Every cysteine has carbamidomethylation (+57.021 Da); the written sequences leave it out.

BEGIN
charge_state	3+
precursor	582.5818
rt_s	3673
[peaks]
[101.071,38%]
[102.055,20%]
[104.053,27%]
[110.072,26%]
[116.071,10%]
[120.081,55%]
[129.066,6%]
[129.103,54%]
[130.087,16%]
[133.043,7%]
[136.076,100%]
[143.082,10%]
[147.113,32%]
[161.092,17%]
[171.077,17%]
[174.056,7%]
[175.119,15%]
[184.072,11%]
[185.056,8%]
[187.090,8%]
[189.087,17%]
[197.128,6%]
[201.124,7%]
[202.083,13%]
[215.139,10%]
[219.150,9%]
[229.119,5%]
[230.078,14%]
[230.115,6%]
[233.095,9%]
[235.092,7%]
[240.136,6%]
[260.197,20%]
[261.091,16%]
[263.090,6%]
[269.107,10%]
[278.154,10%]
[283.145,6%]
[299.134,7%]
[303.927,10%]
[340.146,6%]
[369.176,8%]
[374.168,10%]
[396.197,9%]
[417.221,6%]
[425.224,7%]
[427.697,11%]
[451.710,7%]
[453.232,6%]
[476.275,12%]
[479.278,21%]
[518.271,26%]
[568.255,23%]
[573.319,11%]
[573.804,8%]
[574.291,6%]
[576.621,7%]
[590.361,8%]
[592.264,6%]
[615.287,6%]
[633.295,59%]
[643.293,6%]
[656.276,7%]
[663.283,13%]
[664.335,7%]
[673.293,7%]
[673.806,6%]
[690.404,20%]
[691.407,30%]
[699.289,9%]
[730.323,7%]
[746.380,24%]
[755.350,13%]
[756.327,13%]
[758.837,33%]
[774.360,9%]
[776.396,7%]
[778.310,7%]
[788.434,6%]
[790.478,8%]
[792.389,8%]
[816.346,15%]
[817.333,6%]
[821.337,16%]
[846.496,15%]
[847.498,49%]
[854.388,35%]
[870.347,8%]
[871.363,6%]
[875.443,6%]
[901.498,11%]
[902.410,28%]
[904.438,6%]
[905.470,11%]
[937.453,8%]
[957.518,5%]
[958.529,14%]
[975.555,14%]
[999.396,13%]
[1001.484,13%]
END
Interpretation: NDGNYRGDPNW[Dioxidation]FMK (prob. 90%)
Error: -1.6 ppm | Bonds covered: 8 of 13 | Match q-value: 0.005 | Source protein: Transgelin (Tagln, P37804) | Residues: 141-154 | Species: Mus musculus | Precursor neutral mass: 1744.724 Da | Order not shown by the fragments: N4-D8, P9-N10
Peak assignments: imm. M at 104.053; imm. F at 120.081; y1-H2O at 129.103; y1-NH3 at 130.087; imm. Y at 136.076; y1 at 147.113; a2 at 202.083; b2 at 230.078; y2 at 278.154; y3 at 425.224; y6 2+ at 427.697; y4 at 643.293; y11 2+ at 730.323; y12 2+ at 758.837; y13 2+ at 816.346; y6 at 854.388

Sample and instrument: This one is from Mus musculus. Sample conditions: genotype: wild type; health: healthy. Digestion of the proteins employed trypsin. Instrument = Q Exactive HF-X; fragmentation = HCD.